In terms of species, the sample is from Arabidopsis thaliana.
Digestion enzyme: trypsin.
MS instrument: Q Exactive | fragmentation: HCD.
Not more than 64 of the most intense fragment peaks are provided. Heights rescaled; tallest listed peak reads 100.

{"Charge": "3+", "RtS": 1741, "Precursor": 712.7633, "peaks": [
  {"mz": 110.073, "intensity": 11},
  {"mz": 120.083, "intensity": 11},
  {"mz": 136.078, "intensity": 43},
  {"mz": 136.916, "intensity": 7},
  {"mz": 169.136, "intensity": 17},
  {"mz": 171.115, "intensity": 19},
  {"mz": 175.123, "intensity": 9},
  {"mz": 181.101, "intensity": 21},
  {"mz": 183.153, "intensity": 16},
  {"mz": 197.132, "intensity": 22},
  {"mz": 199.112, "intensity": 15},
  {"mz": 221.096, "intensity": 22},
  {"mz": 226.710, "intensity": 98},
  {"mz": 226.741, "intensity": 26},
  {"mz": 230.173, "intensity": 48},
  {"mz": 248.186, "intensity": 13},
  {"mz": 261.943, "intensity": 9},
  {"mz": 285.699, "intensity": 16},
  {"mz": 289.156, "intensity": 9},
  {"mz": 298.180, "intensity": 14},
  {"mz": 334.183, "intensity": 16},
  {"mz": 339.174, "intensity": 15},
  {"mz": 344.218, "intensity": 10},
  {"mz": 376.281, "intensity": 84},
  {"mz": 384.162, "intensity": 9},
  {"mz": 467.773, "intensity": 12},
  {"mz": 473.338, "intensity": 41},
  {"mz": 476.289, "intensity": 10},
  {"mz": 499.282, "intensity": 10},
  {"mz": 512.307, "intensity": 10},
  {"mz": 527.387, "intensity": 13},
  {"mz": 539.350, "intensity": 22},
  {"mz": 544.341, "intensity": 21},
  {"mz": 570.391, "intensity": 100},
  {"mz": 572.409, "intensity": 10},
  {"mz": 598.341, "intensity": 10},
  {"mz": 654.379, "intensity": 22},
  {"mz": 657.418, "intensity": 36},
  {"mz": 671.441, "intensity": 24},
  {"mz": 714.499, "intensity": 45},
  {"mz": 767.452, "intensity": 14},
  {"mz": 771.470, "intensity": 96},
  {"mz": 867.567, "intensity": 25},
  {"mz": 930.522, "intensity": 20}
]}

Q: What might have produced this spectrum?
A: (tmt)-NLSLNPTASAAPVTPPK(tmt)
Reliability: very strong, 99%

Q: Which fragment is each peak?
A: y(3) 570.391; b(5) 771.470; y(1) 376.281; tag ion 230.173; y(2) 473.338; b(4) 657.418; y(6) 867.567; y(4) 671.441; internal-PV 197.132; b(3) 544.341; internal-PT-H2O 181.101; internal-PT-CO 171.115; internal-PV-CO 169.136; y(3)^2 285.699; internal-PT 199.112; internal-PVT 298.180; b(1) 344.218